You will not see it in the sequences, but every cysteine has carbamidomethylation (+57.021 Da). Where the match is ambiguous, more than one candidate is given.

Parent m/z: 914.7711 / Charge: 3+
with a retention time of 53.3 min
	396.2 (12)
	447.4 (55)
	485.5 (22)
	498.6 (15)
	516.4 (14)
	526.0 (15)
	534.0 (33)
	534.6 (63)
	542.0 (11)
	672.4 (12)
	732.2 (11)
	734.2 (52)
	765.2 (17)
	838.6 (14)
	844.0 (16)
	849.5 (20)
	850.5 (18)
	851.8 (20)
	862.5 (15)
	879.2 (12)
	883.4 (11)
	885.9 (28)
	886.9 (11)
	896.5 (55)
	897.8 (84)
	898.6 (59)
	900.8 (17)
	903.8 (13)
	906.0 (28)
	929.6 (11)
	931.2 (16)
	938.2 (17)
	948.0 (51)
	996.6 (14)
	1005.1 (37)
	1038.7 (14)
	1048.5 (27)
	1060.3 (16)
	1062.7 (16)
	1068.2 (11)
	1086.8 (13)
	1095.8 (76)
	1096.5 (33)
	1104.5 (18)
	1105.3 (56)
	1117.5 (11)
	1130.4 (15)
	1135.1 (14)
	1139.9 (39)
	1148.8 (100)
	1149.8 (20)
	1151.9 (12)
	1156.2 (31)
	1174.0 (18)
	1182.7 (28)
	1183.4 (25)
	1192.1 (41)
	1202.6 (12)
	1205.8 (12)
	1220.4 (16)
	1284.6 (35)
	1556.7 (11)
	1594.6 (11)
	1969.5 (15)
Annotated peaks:
447.4  y4
534.0  y5
734.2  y7
849.5  y8
862.5  b17++
897.8  b18++
1005.1  b20++
1048.5  b21++
1104.5  a11
1105.3  b22++
1148.8  b23++
1156.2  y22++
1192.1  b24++
1205.8  y23++
1220.4  b25++
1284.6  b26++
Possible peptides: {"GSSTVYTGTDYHAAIQAAVDSISSGQR": "90%"}
Cleavages seen: 12 of 26
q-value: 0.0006
Measured neutral mass: 2741.291 Da
Stretches of unproven order: G1-T4, Y6-A17

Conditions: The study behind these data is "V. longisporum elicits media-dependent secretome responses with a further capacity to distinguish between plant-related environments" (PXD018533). The specimen is from Verticillium longisporum. Sample details: strain: Vl43; material: culture supernatant (exoproteome); medium: simulated xylem medium; time: 4 days in test medium after 4 days pre-culture. Protein digestion was performed with trypsin. Tandem mass spectra were obtained on LTQ Orbitrap Velos by means of CID fragmentation. The fragment scans are low resolution (about ±0.5 m/z).